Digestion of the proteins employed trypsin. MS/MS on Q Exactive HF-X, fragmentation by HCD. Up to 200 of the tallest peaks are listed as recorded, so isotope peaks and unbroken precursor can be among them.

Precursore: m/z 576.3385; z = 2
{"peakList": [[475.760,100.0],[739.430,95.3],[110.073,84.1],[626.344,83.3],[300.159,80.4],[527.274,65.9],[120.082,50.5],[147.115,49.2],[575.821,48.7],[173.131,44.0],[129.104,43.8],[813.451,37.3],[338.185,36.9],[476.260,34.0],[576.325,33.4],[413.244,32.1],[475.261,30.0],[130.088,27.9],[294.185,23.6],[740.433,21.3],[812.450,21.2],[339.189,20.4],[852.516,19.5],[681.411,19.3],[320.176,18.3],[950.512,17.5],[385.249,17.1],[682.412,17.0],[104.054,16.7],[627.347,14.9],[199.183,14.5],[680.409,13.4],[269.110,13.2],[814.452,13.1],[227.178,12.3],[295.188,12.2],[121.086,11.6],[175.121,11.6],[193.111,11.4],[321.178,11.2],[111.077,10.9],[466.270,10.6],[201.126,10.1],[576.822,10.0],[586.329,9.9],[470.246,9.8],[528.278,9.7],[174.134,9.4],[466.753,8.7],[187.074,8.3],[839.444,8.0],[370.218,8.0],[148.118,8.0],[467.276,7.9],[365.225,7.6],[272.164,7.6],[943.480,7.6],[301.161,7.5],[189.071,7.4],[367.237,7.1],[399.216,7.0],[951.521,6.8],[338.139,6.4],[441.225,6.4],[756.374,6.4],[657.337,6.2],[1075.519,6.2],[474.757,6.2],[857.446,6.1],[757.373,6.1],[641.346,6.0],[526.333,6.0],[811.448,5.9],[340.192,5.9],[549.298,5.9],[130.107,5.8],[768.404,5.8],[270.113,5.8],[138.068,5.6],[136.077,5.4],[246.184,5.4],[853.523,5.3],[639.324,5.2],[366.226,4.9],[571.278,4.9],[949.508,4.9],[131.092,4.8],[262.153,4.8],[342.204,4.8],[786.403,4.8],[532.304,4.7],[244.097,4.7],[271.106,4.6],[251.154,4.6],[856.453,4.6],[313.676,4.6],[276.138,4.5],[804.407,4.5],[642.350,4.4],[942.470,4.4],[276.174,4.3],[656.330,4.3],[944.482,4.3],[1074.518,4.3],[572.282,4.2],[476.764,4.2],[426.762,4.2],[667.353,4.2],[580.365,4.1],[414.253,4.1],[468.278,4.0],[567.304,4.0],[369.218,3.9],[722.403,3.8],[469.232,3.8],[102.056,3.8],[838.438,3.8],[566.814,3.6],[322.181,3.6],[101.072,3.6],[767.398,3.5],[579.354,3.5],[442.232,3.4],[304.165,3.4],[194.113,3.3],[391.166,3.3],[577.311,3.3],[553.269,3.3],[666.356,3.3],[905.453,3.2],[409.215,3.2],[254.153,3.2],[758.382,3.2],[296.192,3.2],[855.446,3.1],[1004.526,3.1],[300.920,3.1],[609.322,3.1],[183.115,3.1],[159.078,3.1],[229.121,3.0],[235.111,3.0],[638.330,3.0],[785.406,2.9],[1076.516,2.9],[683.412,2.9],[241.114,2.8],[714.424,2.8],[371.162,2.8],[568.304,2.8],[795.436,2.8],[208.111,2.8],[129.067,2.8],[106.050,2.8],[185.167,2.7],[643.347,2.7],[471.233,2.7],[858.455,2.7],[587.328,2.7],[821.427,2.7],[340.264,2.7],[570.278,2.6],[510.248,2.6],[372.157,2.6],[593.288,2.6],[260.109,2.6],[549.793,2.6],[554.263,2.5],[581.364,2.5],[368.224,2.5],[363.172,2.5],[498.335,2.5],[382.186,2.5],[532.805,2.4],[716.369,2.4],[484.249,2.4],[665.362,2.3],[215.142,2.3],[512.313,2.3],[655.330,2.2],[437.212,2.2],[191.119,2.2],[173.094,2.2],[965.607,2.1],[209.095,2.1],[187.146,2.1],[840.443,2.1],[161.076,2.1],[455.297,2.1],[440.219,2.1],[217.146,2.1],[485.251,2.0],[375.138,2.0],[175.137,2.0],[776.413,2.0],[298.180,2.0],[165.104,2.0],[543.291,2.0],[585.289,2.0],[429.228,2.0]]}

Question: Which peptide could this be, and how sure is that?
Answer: ADLIIVGAHSR 99%

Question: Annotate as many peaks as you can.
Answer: 739.430 y7, 110.073 immonium H, 626.344 y6, 300.159 b3, 527.274 y5, 413.244 b4, 740.433 y7 isotope, 852.516 y8, 385.249 a4, 627.347 y6 isotope, 175.121 y1, 111.077 immonium H isotope, 528.278 y5 isotope, 187.074 b2, 370.218 y7++, 272.164 a3, 301.161 b3 isotope, 399.216 y3, 526.333 b5, 853.523 y8 isotope, 262.153 y2, 342.204 int DLI, 532.304 y10-NH3++, 313.676 y6++, 426.762 y8++, 722.403 y7-NH3, 609.322 y6-NH3, 159.078 a2, 340.264 int LII, 510.248 y5-NH3, 498.335 a5, 382.186 y3-NH3, 532.805 y10-NH3++ isotope, 965.607 y9

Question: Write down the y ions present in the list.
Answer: y1, y2, y3, y5, y6, y7, y8 and y9.

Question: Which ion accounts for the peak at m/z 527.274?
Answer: Peak m/z 527.274 -> y5: the last 5 residues (GAHSR), charge 1+.